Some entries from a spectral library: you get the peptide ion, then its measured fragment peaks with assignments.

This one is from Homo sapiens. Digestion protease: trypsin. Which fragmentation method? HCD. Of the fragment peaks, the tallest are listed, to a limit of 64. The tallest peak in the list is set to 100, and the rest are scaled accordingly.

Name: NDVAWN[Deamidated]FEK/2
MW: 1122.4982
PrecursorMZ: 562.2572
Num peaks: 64
101.072 14
102.055 38 immonium E
110.071 15
120.081 49 immonium F
129.066 5
129.102 42 y1-H2O
130.066 10
130.087 13 y1-NH3
133.044 6
136.076 59
137.117 15
143.118 12
147.113 33 y1
148.061 11
159.078 5
159.092 22 immonium W
170.060 5
173.092 5
175.119 20
182.082 5
183.113 6
184.072 21
185.056 13
185.127 14
187.107 5
187.144 6
197.128 15
199.071 5
201.122 14
202.082 30 a2
213.087 5
215.139 33
227.103 5
229.119 11
230.077 100 b2
235.108 5
241.083 5
243.135 20
247.106 5
258.145 13 y2-H2O
259.093 6
261.145 4
265.117 10
267.096 5
276.156 14 y2
284.124 6
288.202 5
301.153 5 a3
311.136 5 b3-H2O
312.118 11 b3-NH3
329.146 41 b3
403.164 5
423.223 23 y3
473.305 5
538.249 45 y4
570.294 5
579.926 10
634.306 5
648.298 4
652.362 18
724.329 39 y5
765.445 13
795.364 63 y6
894.432 21 y7
Estimated confidence: firm, 99%

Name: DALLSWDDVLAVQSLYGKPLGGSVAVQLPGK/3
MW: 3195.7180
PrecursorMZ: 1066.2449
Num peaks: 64
226.119 18
228.136 9 internal VQ
254.150 13
255.133 6
283.140 13
297.155 12
300.155 100 b3
301.188 67 y3
311.173 14
339.203 17 internal QLP
368.191 10
369.180 6
396.224 12 internal QLPG
410.239 11
413.240 19 b4
414.271 16 y4
439.268 10
442.171 6
452.287 11
467.259 21
481.277 11
482.263 10 b5-H2O
500.272 18 b5
542.333 7 y5
565.374 6
566.372 13
637.368 6
691.414 6
694.390 17
698.320 6
719.393 10
791.440 6
922.521 6
927.487 6
933.529 6
934.531 12
950.043 13 y19^2
963.513 10
999.564 13 y20^2
1014.515 12
1035.095 18 y21^2
1078.566 11
1091.642 28 y22^2
1141.171 14 y23^2
1186.640 14
1190.610 12
1198.671 11 y24^2
1211.632 6
1212.635 9
1222.720 57 y13
1256.201 25 y25^2
1270.714 6
1349.251 22 y26^2
1349.736 35
1357.739 6
1392.751 51 y27^2
1407.840 15 y15
1437.768 21
1449.295 12 y28^2
1449.770 19
1473.719 6
1570.894 17 y16
1771.015 12 y18
1899.074 12 y19
Estimated confidence: firm, 99%